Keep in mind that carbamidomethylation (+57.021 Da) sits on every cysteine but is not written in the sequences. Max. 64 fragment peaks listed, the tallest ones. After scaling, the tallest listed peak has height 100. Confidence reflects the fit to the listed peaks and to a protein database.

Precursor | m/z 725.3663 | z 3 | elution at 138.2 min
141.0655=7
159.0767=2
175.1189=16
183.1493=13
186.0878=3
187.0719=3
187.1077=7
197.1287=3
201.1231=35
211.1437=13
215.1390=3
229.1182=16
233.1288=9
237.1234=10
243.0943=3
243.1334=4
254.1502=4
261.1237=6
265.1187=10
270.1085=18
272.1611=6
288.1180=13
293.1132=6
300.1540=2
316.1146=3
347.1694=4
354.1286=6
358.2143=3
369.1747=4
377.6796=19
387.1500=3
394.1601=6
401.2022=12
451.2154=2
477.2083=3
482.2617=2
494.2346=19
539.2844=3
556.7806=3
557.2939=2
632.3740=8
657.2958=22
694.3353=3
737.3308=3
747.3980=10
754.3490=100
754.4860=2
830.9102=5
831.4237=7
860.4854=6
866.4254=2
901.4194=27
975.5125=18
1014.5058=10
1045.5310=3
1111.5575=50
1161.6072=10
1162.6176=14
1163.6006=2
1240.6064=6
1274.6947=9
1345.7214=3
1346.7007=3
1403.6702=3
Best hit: GTELVGLTYEPLFPYFGDR (confidence 0.99)
Modified residues: none
Precursor error: +1.8 ppm
Intensity explained: 70%
Bond coverage: 14 of 18
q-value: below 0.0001
Order not shown by the fragments: G1-T2, V5-G6, L7-T8, G17-D18
Fragment matches: 754.3490 is y(6); 1111.5575 is y(9); 901.4194 is y(7); 657.2958 is y(5); 494.2346 is y(4); 377.6796 is y(6)++; 270.1085 is b(3)-H2O; 175.1189 is y(1); 211.1437 is internal PL; 183.1493 is internal PL-CO; 288.1180 is b(3); 401.2022 is b(4); 237.1234 is internal TY-CO; 1014.5058 is y(8); 265.1187 is internal TY; 233.1288 is internal PY-CO; 141.0655 is b(2)-H2O; 293.1132 is internal YE; 1240.6064 is y(10); 261.1237 is internal PY; 272.1611 is internal GLT; 394.1601 is internal TYE; 254.1502 is internal GLT-H2O; 243.1334 is internal EL; 347.1694 is y(3); 737.3308 is y(6)-NH3; 215.1390 is internal LT; 1403.6702 is y(11); 197.1287 is internal LT-H2O; 358.2143 is internal PLF; 539.2844 is b(6)-H2O; 477.2083 is y(4)-NH3; 1045.5310 is b(10)-H2O; 482.2617 is b(5)-H2O; 557.2939 is b(6); 451.2154 is y(7)++; 159.0767 is b(2)

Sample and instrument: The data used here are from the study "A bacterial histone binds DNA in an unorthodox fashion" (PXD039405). Sample details: organism: Bdellovibrio bacteriovorus; material: cells; extract: whole cell extract; method: Q Exactive, HCD, 120 min gradient. The proteins had been digested by trypsin. Ions fragmented via HCD.